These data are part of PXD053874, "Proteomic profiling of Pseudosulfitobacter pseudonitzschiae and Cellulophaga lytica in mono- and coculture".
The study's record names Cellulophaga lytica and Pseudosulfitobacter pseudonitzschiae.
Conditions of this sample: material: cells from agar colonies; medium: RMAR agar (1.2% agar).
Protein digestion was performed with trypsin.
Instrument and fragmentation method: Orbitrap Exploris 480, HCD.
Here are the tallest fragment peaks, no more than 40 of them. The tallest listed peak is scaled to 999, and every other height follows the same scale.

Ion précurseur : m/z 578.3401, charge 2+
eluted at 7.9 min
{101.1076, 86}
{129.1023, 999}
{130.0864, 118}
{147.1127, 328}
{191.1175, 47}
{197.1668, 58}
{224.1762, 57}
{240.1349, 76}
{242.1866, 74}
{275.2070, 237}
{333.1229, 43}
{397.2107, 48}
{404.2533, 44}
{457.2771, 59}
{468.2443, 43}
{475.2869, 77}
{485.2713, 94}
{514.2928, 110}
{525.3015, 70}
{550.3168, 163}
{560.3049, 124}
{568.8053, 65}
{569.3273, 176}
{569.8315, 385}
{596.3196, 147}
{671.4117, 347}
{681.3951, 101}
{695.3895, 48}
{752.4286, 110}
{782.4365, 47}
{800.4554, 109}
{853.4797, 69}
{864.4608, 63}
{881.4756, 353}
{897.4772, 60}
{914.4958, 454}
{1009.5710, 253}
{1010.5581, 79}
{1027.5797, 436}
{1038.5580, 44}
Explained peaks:
y1: 147.1127
y2: 275.2070
y3: 404.2533
y4: 475.2869
y6: 671.4117
y7: 800.4554
y8: 914.4958
y9: 1027.5797
y9++: 514.2928
b2: 242.1866
b4: 485.2713
b6: 681.3951
b7: 752.4286
b8: 881.4756
b9: 1009.5710
y1-H2O: 129.1023
y1-NH3: 130.0864
y4-H2O: 457.2771
y7-H2O: 782.4365
y8-NH3: 897.4772
y9-NH3: 1010.5581
b2-H2O: 224.1762
b4-NH3: 468.2443
a1: 101.1076
a8: 853.4797
prec-H2O++: 569.3273
prec-NH3++: 569.8315
int(EPVA): 397.2107
int(PVAEK): 525.3015
Shortlist:
1. KLNEPVAEKK: firm, 99%
Formula: C51H90N14O16 | Calculated monoisotopic mass: 1154.6659 Da | Species: Cellulophaga lytica | Residues the ladder does not order: P5-V6